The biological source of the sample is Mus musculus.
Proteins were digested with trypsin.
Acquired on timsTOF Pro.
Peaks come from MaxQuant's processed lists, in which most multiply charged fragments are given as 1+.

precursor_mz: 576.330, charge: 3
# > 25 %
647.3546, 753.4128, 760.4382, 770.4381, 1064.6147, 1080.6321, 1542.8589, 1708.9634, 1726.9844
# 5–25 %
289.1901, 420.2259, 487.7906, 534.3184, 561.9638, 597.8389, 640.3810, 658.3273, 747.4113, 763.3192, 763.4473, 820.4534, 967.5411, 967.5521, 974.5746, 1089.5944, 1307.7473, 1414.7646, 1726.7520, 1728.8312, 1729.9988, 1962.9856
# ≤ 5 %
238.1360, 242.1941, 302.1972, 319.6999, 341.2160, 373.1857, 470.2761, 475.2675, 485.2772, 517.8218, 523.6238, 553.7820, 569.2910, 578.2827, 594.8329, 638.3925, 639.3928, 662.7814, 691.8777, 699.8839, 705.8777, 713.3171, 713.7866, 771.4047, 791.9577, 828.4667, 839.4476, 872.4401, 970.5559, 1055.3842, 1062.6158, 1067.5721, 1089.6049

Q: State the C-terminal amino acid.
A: Lysine [K].

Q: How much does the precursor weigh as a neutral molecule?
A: With 1.00728 as the proton mass, (m/z − 1.00728) × 3 = 1725.968 Da.

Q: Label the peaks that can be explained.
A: 289.1901 = y3; 319.6999 = b6^2+; 341.2160 = int(LNI); 420.2259 = y4; 475.2675 = b8-18^2+; 487.7906 = y8^2+; 594.8329 = y10^2+; 597.8389 = b10^2+; 638.3925 = b6; 647.3546 = y6; 753.4128 = b7; 760.4382 = y7; 828.4667 = y14^2+; 967.5411 = b8; 974.5746 = y8; 1062.6158 = b9-18; 1080.6321 = b9; 1089.5944 = y9; 1307.7473 = b11; 1414.7646 = y12; 1542.8589 = y13; 1726.9844 = precursor

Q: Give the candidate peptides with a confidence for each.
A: ALKPEVDK(+86.04)LNIMAAK
Chance of being right: 90%
Not ruled out: none close

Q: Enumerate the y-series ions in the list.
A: y3, y4, y6, y7, y8, y9, y10, y12, y13 and y14.

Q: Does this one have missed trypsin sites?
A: No missed sites.

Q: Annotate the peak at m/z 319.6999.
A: The ion b6^2+ gives the peak at m/z 319.6999; it corresponds to the first 6 residues (ALKPEV), charge 2+.